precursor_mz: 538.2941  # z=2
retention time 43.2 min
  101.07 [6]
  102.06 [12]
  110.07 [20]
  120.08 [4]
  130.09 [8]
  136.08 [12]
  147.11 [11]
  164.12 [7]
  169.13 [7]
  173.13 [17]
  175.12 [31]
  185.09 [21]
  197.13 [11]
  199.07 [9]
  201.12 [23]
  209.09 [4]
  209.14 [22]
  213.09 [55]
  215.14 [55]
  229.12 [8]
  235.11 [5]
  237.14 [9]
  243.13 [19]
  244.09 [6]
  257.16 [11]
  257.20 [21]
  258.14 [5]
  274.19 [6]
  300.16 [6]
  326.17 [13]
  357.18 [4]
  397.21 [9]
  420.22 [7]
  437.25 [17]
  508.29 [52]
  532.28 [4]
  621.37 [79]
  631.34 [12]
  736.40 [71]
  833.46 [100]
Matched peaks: 102.06 -> imm. E; 136.08 -> imm. Y; 175.12 -> y1; 185.09 -> int. PD-28; 201.12 -> int. DI-28; 213.09 -> int. PD; 215.14 -> a2; 229.12 -> int. DI; 235.11 -> int. AY; 243.13 -> b2; 257.16 -> y2-17; 274.19 -> y2; 300.16 -> int. DIA; 326.17 -> int. PDI; 397.21 -> int. PDIA; 420.22 -> y3-17; 437.25 -> y3; 508.29 -> y4; 621.37 -> y5; 736.40 -> y6; 833.46 -> y7
Call: IEPDIAYVR (prob. 99%)
Formula: C49H78N12O15; Mass error: +2.5 ppm; Share of listed intensity explained: 77%; Bond coverage: 7 of 8; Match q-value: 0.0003; Measured neutral mass: 1074.574 Da; Residues the ladder does not order: I1-E2

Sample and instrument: Sample details: material: cell pellet. The peptides come from proteins digested with trypsin. Which instrument? Q Exactive.